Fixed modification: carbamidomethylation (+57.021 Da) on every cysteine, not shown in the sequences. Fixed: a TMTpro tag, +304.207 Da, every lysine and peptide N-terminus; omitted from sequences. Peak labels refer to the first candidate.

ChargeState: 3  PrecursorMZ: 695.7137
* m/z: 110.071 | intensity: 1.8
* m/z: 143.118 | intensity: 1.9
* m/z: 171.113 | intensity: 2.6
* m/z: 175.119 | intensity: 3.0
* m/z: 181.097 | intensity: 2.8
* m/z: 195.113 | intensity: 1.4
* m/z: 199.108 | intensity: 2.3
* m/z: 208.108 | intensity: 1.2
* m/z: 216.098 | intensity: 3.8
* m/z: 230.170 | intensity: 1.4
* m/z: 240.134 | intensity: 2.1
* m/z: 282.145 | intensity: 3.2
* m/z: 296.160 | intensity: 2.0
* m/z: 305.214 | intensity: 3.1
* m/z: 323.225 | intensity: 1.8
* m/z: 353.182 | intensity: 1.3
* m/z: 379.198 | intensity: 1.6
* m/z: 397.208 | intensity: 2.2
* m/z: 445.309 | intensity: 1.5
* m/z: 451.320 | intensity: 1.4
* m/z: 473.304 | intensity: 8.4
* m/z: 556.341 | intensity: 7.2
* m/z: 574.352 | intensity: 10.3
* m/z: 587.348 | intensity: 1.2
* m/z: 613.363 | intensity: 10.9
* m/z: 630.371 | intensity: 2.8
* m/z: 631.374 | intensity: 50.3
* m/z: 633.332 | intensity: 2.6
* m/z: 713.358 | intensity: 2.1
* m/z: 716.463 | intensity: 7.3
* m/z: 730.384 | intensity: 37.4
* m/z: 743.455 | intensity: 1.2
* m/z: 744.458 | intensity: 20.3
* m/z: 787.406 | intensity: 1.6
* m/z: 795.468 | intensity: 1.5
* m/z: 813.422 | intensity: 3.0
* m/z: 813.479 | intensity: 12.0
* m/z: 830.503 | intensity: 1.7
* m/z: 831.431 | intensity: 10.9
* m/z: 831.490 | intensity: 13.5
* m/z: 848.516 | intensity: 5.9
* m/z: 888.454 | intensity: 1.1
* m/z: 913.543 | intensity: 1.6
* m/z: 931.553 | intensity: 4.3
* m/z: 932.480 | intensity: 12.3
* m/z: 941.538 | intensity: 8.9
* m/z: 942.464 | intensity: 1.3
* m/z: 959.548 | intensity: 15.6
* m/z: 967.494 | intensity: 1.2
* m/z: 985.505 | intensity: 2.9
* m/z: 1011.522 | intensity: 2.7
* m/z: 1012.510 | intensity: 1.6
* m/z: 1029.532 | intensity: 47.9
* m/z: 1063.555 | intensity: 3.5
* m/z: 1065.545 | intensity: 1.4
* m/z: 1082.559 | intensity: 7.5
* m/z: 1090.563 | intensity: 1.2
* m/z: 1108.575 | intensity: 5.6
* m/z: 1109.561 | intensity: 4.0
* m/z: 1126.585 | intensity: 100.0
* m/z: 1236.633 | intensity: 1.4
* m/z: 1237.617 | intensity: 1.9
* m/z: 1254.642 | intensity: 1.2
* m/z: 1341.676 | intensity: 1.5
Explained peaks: 143.118 -> internal-GI-CO | 171.113 -> internal-GI | 175.119 -> y1 | 181.097 -> internal-PT-H2O | 195.113 -> internal-PP | 199.108 -> internal-PT | 216.098 -> internal-SQ | 296.160 -> internal-PPT | 305.214 -> tag ion | 397.208 -> internal-PPTT | 445.309 -> a2 | 473.304 -> b2 | 556.341 -> b3-H2O | 574.352 -> b3 | 613.363 -> b4-H2O | 631.374 -> b4 | 633.332 -> y6 | 713.358 -> y7-NH3 | 716.463 -> a5 | 730.384 -> y7 | 744.458 -> b5 | 813.422 -> y8-H2O | 813.479 -> b6-H2O | 831.431 -> y8 | 831.490 -> b6 | 931.553 -> a7 | 932.480 -> y9 | 941.538 -> b7-H2O | 959.548 -> b7 | 1011.522 -> y10-H2O | 1012.510 -> y10-NH3 | 1029.532 -> y10 | 1108.575 -> y11-H2O | 1109.561 -> y11-NH3 | 1126.585 -> y11 | 1236.633 -> y12-H2O | 1237.617 -> y12-NH3 | 1254.642 -> y12 | 1341.676 -> y13
Hits:
1. PATGISQPPTTPTGQATR (prob. 0.99)
Mods: only the fixed ones; Chemical formula: C83[13C]7H150N24[15N]2O30; Mass error: +0.3 ppm; Share of listed intensity explained: 89%; Bond coverage: 12 of 17

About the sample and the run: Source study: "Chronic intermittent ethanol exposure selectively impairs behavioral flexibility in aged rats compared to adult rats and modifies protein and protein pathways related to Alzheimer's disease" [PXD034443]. The origin of the sample is Rattus norvegicus. Sample details: material: hippocampus; time: aged (70 weeks old at start); tmt mix: ethanol gavage and water gavage rats; fraction: 2. Digestion protease: trypsin. For these measurements the instrument was Q Exactive HF.